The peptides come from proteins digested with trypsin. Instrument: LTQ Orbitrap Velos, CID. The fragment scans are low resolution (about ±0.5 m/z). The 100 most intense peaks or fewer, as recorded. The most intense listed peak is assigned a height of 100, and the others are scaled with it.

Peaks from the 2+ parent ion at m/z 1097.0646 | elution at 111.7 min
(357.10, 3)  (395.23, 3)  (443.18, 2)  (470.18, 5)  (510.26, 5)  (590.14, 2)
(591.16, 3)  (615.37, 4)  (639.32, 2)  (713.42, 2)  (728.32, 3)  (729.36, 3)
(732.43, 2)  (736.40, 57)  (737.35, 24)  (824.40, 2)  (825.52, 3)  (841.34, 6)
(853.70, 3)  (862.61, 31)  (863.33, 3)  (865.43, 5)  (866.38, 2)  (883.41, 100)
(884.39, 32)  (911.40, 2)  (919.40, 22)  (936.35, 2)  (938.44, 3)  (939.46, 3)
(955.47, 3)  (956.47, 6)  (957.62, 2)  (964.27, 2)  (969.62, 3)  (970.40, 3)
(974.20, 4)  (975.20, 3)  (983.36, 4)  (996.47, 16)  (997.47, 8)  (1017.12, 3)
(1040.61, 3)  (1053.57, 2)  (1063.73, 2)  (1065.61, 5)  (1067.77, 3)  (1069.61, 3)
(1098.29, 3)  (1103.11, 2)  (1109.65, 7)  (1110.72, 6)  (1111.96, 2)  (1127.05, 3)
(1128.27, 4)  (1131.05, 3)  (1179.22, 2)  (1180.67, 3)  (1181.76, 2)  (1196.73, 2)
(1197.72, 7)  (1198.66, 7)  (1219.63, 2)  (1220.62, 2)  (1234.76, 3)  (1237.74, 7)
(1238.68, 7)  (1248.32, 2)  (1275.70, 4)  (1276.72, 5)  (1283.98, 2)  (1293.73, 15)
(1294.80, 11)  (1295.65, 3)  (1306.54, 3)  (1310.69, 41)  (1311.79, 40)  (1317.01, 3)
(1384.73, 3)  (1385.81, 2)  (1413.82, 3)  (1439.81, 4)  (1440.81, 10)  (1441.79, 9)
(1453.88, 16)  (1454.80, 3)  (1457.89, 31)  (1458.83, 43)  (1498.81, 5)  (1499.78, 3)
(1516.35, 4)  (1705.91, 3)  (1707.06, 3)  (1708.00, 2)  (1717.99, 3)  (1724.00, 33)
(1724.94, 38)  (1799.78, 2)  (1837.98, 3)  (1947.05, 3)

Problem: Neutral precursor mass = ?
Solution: The calculation (m/z − 1.00728) × 2 returns 2192.115 Da.

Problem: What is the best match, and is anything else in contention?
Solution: DIQLPQNFQLIFPEDFTK (confidence 0.99)

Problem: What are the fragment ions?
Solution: b3 = 357.10; y3 = 395.23; b4 = 470.18; y4 = 510.26; y5 = 639.32; y6 = 736.40; y6 isotope = 737.35; y14^2+ = 862.61; y7-H2O = 865.43; y7 = 883.41; y7 isotope = 884.39; y15^2+ = 919.40; b8-H2O = 938.44; b8 = 956.47; b8 isotope = 957.62; y8 = 996.47; y8 isotope = 997.47; y9 = 1109.65; b10-NH3 = 1180.67; b10-NH3 isotope = 1181.76; b10 = 1197.72; y10-H2O = 1219.63; y10-NH3 = 1220.62; y10 = 1237.74; b11-NH3 = 1293.73; b11-NH3 isotope = 1294.80; b11 = 1310.69; b11 isotope = 1311.79; y11 = 1384.73; y11 isotope = 1385.81; b12-H2O = 1439.81; b12-NH3 = 1440.81; b12-NH3 isotope = 1441.79; b12 = 1457.89; y12 = 1498.81; y12 isotope = 1499.78; y14-H2O = 1705.91; y14 = 1724.00; y14 isotope = 1724.94; y16-H2O = 1947.05

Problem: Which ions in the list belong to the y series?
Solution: y3, y4, y5, y6, y7, y8, y9, y10, y11, y12, y14 and y15.